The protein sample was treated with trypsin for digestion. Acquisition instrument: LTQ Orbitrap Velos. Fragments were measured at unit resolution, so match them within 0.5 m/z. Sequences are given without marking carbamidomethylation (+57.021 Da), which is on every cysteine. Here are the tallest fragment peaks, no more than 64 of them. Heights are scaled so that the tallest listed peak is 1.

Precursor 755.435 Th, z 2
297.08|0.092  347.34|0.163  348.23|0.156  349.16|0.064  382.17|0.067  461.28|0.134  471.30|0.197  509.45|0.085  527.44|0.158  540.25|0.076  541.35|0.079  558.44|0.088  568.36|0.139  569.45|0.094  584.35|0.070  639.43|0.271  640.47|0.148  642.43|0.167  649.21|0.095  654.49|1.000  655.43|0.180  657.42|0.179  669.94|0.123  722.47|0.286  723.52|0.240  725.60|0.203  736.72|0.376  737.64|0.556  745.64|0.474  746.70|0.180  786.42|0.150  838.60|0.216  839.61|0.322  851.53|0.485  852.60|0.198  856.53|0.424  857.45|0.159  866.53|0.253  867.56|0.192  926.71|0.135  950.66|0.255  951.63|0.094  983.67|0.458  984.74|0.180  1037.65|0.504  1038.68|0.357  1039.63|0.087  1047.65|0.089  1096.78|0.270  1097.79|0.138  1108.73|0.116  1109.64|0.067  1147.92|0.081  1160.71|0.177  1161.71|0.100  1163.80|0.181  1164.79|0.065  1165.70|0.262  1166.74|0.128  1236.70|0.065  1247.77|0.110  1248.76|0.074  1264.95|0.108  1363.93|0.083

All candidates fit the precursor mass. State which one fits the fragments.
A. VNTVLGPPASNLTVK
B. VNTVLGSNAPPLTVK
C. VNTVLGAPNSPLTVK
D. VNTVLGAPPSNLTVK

The answer is B. Count the b and y ions that match: 10 for A, 14 for B, 12 for C and 11 for D.

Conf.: 99%
Peaks accounted for: y3 = 347.34, b5-H2O = 509.45, b5 = 527.44, b6 = 584.35, y13²⁺ = 649.21, y6 = 654.49, y6+i = 655.43, y7 = 725.60, b9-H2O = 838.60, y8 = 839.61, b9 = 856.53, b9+i = 857.45, y9 = 926.71, y10 = 983.67, y10+i = 984.74, y11 = 1096.78, y11+i = 1097.79, b12 = 1163.80, b12+i = 1164.79, a13 = 1236.70, b13-NH3 = 1247.77, b13-NH3+i = 1248.76, b14 = 1363.93